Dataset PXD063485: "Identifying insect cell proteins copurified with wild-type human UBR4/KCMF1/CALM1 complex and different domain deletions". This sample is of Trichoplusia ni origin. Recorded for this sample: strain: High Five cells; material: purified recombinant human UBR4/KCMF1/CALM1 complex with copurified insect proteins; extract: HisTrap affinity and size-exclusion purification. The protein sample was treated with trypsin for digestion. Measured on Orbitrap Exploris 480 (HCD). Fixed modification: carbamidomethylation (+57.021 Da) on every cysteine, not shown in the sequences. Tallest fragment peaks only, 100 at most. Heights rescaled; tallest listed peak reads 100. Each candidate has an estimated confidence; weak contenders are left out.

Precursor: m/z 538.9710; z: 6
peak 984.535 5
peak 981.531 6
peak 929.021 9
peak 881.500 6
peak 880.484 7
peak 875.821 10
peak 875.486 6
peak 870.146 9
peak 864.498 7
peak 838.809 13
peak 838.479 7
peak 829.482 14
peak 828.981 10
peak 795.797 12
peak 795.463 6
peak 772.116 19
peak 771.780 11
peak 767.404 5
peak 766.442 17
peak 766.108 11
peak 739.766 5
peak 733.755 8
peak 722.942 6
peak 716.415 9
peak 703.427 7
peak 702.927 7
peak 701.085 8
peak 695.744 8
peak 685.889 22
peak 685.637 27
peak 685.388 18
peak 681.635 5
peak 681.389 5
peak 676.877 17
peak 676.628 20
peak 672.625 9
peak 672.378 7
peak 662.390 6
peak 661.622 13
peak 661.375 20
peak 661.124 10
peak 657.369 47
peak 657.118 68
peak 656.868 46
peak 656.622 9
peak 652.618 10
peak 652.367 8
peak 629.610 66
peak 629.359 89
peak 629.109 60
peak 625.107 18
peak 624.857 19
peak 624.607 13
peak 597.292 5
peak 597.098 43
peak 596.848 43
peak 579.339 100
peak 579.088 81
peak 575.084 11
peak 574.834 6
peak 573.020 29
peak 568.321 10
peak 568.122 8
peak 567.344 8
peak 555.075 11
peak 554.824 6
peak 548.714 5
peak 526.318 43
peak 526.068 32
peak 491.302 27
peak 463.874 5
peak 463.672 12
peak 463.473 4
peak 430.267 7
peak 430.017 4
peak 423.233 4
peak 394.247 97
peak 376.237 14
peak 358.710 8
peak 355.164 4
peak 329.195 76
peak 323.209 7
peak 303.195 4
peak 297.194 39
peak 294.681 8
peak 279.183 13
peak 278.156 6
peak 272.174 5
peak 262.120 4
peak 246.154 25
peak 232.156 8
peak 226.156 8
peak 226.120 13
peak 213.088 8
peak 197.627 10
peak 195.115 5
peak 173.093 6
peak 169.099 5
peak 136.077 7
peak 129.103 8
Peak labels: 197.627: b4++ | 226.156: b2+ | 246.154: b5++ | 272.174: y2+ | 279.183: b3-H2O+ | 294.681: b6++ | 297.194: b3+ | 329.195: y6++ | 355.164: int. PQE | 358.710: b7++ | 376.237: b4-H2O+ | 394.247: b4+ | 423.233: b8++ | 491.302: b5+ | 573.020: y15+++ | 597.292: int. PDVVAD | 701.085: y19+++ | 702.927: y13++ | 703.427: y13++ M+1 | 716.415: b7+ | 771.780: y21+++ | 772.116: y21+++ M+1 | 795.463: y22+++ | 795.797: y22+++ M+1 | 838.479: y23+++ | 838.809: y23+++ M+1
Leading candidate: KPAPPPQEAPDVVADRRPPVILLDSAARPR (high)
Modifications: none; Elemental formula: C143H238N44O41; Theoretical neutral mass: 3227.7891 Da; Error: -2.1 ppm; Backbone bonds with an ion: 13 of 29; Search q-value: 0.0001